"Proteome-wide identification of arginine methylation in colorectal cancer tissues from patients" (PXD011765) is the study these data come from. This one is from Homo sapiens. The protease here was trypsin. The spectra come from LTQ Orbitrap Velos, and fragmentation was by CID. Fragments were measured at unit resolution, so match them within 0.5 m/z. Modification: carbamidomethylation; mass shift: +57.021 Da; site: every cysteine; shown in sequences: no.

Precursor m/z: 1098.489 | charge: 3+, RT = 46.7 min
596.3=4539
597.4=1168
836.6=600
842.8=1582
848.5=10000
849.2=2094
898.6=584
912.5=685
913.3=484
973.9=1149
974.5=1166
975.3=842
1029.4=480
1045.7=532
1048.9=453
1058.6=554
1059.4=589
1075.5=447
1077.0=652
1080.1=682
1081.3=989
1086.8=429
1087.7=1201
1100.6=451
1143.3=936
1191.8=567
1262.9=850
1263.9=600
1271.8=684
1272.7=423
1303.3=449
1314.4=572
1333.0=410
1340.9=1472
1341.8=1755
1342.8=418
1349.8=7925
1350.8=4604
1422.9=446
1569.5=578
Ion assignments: 596.3 = y_6 | 912.5 = y_10 | 898.6 = y_19++ | 1143.3 = y_25++ | 1271.8 = y_27++ | 848.5 = y_27+++ | 1191.8 = b_25++ | 1349.8 = b_29++ | 1077.0 = y_23-H2O++ | 973.9 = y_31+++ or b_31+++ | 1262.9 = y_27-H2O++ or y_27-NH3++ | 1340.9 = b_29-H2O++ or b_29-NH3++ | 597.4 = y_6 13C | 913.3 = y_10 13C
First choice: GGNFGFGDSR(me)GGGGNFGPGPGSNFR(me)GGSDGYGSGR (30%)
Precursor neutral mass: 3292.445 Da